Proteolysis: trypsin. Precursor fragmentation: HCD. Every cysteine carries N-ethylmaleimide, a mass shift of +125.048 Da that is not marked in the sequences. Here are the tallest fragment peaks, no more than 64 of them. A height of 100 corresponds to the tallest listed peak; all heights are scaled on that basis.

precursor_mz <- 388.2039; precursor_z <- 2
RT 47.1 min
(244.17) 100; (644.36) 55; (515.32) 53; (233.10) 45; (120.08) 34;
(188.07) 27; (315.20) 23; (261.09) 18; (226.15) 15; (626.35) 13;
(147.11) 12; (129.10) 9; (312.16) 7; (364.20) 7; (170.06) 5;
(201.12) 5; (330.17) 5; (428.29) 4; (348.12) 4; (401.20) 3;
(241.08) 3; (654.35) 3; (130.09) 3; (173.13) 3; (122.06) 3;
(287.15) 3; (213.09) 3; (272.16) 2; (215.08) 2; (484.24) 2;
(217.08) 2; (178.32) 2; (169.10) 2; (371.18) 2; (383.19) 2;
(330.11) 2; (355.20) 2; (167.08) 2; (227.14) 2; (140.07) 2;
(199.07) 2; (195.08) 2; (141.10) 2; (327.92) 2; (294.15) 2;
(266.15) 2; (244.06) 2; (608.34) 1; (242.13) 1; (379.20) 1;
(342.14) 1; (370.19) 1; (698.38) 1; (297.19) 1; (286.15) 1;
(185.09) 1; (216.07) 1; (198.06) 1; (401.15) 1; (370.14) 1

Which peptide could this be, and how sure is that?
MESLAPK [0.99]

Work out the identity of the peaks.
y1-H2O = 129.10; y1-NH3 = 130.09; internal AP-CO = 141.10; y1 = 147.11; internal AP = 169.10; internal SL-CO = 173.13; internal ES-H2O = 199.07; internal SL = 201.12; internal ES = 217.08; y2-H2O = 226.15; y2-NH3 = 227.14; a2 = 233.10; y2 = 244.17; b2 = 261.09; internal SLA = 272.16; y3-H2O = 297.19; internal ESL-H2O = 312.16; y3 = 315.20; b3-H2O = 330.11; internal ESL = 330.17; b3 = 348.12; precursor-H2O(2+) = 379.20; internal ESLA = 401.20; y4 = 428.29; y5 = 515.32; y6-H2O = 626.35; y6 = 644.36

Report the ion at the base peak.
mz=244.17; ion=y2; description=the last 2 residues (PK), charge 1+

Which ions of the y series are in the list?
y1, y2, y3, y4, y5 and y6.

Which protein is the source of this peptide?
Plasma membrane ATPase (Rt10032_c17g5871, A0A511KQR0, Rhodotorula toruloides), residues 202 to 208 (not unique: other genes encoding it, 2).